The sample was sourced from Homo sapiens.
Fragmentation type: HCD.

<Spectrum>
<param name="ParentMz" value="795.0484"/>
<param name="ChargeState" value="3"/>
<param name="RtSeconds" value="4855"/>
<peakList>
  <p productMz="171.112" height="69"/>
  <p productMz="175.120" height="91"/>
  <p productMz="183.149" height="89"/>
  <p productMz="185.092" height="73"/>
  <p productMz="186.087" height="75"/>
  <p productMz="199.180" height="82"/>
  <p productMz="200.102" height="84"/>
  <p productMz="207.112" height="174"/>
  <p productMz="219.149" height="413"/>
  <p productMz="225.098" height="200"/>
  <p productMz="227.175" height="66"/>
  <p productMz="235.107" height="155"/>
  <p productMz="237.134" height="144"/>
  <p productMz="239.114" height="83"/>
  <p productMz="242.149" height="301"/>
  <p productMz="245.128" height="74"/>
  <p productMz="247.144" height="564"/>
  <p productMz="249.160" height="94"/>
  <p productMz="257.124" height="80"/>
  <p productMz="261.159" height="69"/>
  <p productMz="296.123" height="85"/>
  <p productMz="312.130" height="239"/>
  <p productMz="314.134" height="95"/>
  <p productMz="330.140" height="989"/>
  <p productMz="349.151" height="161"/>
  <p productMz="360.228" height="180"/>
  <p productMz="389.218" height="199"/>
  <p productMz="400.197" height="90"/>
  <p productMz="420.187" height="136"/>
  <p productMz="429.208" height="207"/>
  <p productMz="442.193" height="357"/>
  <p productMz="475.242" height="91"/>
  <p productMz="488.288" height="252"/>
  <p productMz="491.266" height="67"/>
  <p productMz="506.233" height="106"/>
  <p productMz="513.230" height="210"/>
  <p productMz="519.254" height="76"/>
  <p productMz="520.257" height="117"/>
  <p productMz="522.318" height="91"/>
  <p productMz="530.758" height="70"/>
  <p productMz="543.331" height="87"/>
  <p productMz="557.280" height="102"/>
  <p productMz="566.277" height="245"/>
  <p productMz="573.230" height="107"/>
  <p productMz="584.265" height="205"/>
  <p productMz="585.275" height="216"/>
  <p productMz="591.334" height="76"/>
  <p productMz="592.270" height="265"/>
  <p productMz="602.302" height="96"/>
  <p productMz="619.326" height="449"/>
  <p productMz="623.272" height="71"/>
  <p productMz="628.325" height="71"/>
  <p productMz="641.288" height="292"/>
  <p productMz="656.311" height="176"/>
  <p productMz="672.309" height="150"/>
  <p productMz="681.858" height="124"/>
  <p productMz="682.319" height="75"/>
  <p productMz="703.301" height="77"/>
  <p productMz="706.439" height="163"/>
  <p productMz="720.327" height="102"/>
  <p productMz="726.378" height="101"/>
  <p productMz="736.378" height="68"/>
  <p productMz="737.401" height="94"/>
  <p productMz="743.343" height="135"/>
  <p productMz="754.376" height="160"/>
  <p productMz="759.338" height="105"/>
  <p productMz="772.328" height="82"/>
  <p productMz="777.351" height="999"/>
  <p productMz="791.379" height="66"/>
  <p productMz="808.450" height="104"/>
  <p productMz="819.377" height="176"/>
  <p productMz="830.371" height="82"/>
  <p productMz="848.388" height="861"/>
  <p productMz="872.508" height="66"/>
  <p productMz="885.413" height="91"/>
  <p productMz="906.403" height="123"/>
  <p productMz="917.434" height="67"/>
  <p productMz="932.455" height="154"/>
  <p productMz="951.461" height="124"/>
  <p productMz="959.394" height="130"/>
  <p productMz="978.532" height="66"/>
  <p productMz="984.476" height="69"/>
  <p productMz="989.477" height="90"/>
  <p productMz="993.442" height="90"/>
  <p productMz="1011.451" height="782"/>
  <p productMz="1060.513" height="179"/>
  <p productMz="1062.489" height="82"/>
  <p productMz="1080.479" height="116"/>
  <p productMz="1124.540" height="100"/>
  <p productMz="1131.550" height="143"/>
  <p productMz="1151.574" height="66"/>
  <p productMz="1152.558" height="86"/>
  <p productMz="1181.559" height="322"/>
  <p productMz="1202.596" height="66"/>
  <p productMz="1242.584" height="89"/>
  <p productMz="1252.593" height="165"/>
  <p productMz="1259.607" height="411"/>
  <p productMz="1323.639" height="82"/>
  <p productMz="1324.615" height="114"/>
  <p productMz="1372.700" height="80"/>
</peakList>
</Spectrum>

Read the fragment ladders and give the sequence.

The 3+ precursor at m/z 795.0484 corresponds to a neutral mass of 2382.123 Da.

y series read C-terminus first; origin at water plus a proton (19.018):
y ion 330.140: +311.122 = unidentified residues
y ion 429.208: +99.068 = V
y ion 592.270: +163.062 = Y
y ion 720.327: +128.057 = Q
y ion 777.351: +57.024 = G
y ion 848.388: +71.037 = A
y ion 1011.451: +163.063 = Y
y ion 1124.540: +113.089 = L/I
y ion 1181.559: +57.019 = G
y ion 1252.593: +71.034 = A
y ion 1323.639: +71.046 = A
Mass difference, last y ion to MH+: 1059.49 = unidentified residues

From a start of one proton (1.007), the b ions read from the N-terminal end:
b2 247.144: +246.137 = maybe F + V; order not shown
b3 360.228: +113.084 = L/I
b4 488.288: +128.060 = Q
b5 619.326: +131.038 = M
b ion 932.455: +313.129 = unidentified residues
b ion 1060.513: +128.058 = Q
b ion 1131.550: +71.037 = A
b ion 1202.596: +71.046 = A
b ion 1259.607: +57.011 = G
b ion 1372.700: +113.093 = L/I

From these steps alone: [gap 246.137]LQM[gap 313.129]QAAGLYAGQYV[gap 311.122]. Mass does not tell L from I, so L stands for either.

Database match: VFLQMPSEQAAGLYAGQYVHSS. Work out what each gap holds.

VF weighs 246.137, for the gap of 246.137.
PSE weighs 313.127, for the gap of 313.129.
HSS weighs 311.123, for the gap of 311.122.
Peptide mass: 2382.131 Da (calculated).

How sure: secure
Annotation: 777.35 -> y_7+; 330.14 -> y_3+; 848.39 -> y_8+; 1011.45 -> y_9+; 247.14 -> b_2+; 619.33 -> b_5+; 219.15 -> a_2+; 1259.61 -> b_12+; 442.19 -> int(PSEQ); 1181.56 -> y_11+; 242.15 -> int(LQ); 592.27 -> y_5+; 488.29 -> b_4+; 312.13 -> y_3-H2O+; 513.23 -> int(PSEQA); 429.21 -> y_4+; 584.27 -> int(PSEQAA); 225.10 -> int(HS); 389.22 -> int(FLQ); 360.23 -> b_3+; 1060.51 -> b_9+; 207.11 -> int(YA-CO); 1252.59 -> y_12+; 349.15 -> int(GQY); 235.11 -> int(YA); 932.46 -> b_8+; 237.13 -> int(VH); 1131.55 -> b_10+; 420.19 -> int(YAGQ); 520.26 -> int(FLQM); 506.23 -> y_9++; 759.34 -> y_7-H2O+; 720.33 -> y_6+; 1124.54 -> y_10+; 602.30 -> b_5-NH3+; 314.13 -> int(PSE); 993.44 -> y_9-H2O+; 400.20 -> int(YVH); 1242.58 -> b_12-NH3+; 296.12 -> int(PSE-H2O); 200.10 -> int(QA); 1323.64 -> y_13+; 830.37 -> y_8-H2O+; 257.12 -> int(AGQ); 1372.70 -> b_13+; 703.30 -> y_6-NH3+; 591.33 -> a_5+; 186.09 -> int(GQ); 185.09 -> int(PS); 171.11 -> int(GL); 261.16 -> int(FL); 1202.60 -> b_11+